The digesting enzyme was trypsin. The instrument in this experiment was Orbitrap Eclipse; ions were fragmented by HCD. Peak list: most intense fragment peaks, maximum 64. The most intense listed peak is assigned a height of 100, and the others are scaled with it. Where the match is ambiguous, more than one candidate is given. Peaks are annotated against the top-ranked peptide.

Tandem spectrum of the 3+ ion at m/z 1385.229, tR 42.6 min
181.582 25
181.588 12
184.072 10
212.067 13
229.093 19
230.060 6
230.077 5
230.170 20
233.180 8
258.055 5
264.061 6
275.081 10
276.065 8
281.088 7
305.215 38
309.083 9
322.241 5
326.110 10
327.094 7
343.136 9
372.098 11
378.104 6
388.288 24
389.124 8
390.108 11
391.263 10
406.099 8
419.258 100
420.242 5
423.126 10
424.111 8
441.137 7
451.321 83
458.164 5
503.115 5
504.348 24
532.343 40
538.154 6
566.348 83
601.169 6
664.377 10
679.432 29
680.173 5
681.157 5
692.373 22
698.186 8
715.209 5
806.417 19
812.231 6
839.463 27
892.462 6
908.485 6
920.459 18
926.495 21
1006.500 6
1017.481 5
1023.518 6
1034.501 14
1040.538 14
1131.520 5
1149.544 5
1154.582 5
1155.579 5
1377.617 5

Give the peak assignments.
[(451.321, "y1 +K[TMTpro]"), (566.348, "y2 +D"), (679.432, "y3 +I"), (839.463, "y4 +C[Carbamidomethyl]"), (926.495, "y5 +S"), (1040.538, "y6 +N"), (1154.582, "y7 +N"), (419.258, "b1 +[TMTpro]-N"), (532.343, "b2 +I"), (692.373, "b3 +C[Carbamidomethyl]"), (806.417, "b4 +N"), (920.459, "b5 +N"), (1034.501, "b6 +N"), (1377.617, "b9 +NND"), (908.485, "y5-H2O"), (1023.518, "y6-NH3"), (1017.481, "b6-NH3"), (1131.520, "b7-NH3"), (391.263, "a1"), (504.348, "a2"), (664.377, "a3"), (892.462, "a5"), (229.093, "int(NN)"), (230.077, "int(ND)"), (275.081, "int(C[Carbamidomethyl]N)"), (276.065, "int(DC[Carbamidomethyl])"), (343.136, "int(NNN)"), (389.124, "int(C[Carbamidomethyl]NN)"), (390.108, "int(NDC[Carbamidomethyl])"), (458.164, "int(NNND)"), (305.215, "cleaved tag"), (1155.579, "y7 13C")]

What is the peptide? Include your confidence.
[TMTpro]-NIC[Carbamidomethyl]NNNNNDC[Carbamidomethyl]NNNNDC[Carbamidomethyl]NNNNDC[Carbamidomethyl]NNSC[Carbamidomethyl]IDK[TMTpro]
P(correct): 0.99

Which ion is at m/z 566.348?
m/z 566.348 represents y2, namely the last 2 residues (DK), charge 1+.

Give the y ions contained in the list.
y1, y2, y3, y4, y5, y6 and y7.